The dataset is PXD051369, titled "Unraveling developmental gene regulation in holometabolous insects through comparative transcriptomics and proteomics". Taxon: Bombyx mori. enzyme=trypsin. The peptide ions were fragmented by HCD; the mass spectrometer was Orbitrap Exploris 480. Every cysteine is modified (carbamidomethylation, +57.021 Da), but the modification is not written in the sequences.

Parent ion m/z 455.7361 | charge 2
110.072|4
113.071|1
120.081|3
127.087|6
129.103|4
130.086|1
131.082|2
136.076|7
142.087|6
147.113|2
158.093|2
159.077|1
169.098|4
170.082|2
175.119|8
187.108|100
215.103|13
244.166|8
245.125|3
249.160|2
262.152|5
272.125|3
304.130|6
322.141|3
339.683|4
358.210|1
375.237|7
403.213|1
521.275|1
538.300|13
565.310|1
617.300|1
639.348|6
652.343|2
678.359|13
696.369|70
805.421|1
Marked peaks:
m/z 175.119: y1 +R
m/z 262.152: y2 +S
m/z 375.237: y3 +I
m/z 538.300: y4 +Y
m/z 639.348: y5 +T
m/z 696.369: y6 +G
m/z 215.103: b2 +DV
m/z 272.125: b3 +G
m/z 158.093: y1-NH3
m/z 245.125: y2-NH3
m/z 358.210: y3-NH3
m/z 521.275: y4-NH3
m/z 678.359: y6-H2O
m/z 339.683: y6-H2O++
m/z 187.108: a2
m/z 131.082: GT-CO internal
m/z 159.077: GT internal
m/z 304.130: GTY-H2O internal
m/z 322.141: GTY internal
m/z 136.076: immonium Y
Putative peptide: DVGTYISR, probability 99%
Modified residues: none; Monoisotopic mass: 909.4556 Da; Precursor mass error: +2.3 ppm; Share of listed intensity explained: 85%; Backbone bonds with an ion: 6 of 7; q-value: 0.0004; Source protein: Collagen IV NC1 domain-containing protein (A0A8R2LTC3); Species: Bombyx mori; Neutral mass: 909.458 Da